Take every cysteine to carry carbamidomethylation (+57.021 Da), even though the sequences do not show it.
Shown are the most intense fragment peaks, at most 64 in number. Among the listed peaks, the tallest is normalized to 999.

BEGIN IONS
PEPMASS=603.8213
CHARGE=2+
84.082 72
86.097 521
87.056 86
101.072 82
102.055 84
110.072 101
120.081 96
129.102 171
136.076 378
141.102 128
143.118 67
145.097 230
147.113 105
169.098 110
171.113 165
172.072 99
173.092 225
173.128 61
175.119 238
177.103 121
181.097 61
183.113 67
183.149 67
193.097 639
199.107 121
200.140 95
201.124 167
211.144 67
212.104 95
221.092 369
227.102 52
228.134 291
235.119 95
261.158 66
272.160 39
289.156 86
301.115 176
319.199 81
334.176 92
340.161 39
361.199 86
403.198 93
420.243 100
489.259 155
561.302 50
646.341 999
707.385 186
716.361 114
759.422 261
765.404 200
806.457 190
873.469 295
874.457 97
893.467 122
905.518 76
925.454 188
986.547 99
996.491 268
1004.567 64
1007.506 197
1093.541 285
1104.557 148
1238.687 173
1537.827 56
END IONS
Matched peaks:
- y1 +K, 147.113
- y3 +TA, 319.199
- y4 +T, 420.243
- y6 +PE, 646.341
- y7 +L, 759.422
- y8 +N, 873.469
- y9 +L, 986.547
- b2 +GY, 221.092
- b3 +L, 334.176
- b5 +NL, 561.302
- y1-H2O, 129.102
- y2-H2O, 200.140
- y2-NH3, 201.124
- a2, 193.097
- immonium K-NH3, 84.082
- immonium L/I, 86.097
- immonium N, 87.056
- immonium E, 102.055
- immonium Y, 136.076
Best match: GYLNLPETTAK
Reliability: almost certain, 99%
Molecular formula: C54H87N13O18; Monoisotopic mass: 1205.6292 Da; Mass error: -1.0 ppm; Backbone bonds with an ion: 7 of 10; Neutral mass: 1205.628 Da; Stretches of unproven order: G1-Y2, P6-E7, T9-A10

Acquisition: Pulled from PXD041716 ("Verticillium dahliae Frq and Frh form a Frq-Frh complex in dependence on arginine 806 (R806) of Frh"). Sample origin: Verticillium dahliae JR2. Digestion was done with trypsin. MS instrument: Q Exactive HF. Where isotope peaks gave a fragment's charge, it was converted to its singly charged m/z.